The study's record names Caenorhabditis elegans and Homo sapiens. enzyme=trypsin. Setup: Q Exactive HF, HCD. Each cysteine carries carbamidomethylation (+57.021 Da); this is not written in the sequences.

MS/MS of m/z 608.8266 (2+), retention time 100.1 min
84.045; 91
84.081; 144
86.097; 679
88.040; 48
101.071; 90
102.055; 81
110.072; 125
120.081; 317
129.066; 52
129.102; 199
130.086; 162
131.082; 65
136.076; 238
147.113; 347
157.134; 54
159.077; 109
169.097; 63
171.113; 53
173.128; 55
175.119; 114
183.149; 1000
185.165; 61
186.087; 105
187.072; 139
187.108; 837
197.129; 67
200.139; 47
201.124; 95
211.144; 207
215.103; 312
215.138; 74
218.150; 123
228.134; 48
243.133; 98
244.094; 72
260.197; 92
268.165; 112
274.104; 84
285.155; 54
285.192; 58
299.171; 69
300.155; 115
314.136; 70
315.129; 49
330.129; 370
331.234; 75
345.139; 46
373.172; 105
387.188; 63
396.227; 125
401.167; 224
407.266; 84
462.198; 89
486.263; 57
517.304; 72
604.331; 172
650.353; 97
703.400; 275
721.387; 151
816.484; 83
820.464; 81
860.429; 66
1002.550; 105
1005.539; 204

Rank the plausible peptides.
DVDAIVSGEIAK
Certainty: firm

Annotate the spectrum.
187.108 a2 | 86.097 imm L/I | 330.129 b3 | 147.113 y1 | 215.103 b2 | 703.400 y7 | 401.167 b4 | 129.102 y1-H2O | 604.331 y6 | 130.086 y1-NH3 | 84.081 imm K-NH3 | 187.072 internal DA | 218.150 y2 | 300.155 internal DAI | 159.077 internal DA-CO | 1002.550 y10 | 373.172 a4 | 243.133 internal EI | 201.124 y2-NH3 | 84.045 imm E-H2O | 274.104 internal SGE | 816.484 y8 | 102.055 imm E | 331.234 y3 | 215.138 internal EI-CO | 517.304 y5 | 387.188 internal SGEI | 88.040 a1 | 200.139 y2-H2O

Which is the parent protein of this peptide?
Protein-tyrosine-phosphatase (CELE_Y113G7C.1, Q9XWA6, Caenorhabditis elegans), residues 776 to 787.

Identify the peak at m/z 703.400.
Peak m/z 703.400 -> y7: the last 7 residues (VSGEIAK), charge 1+.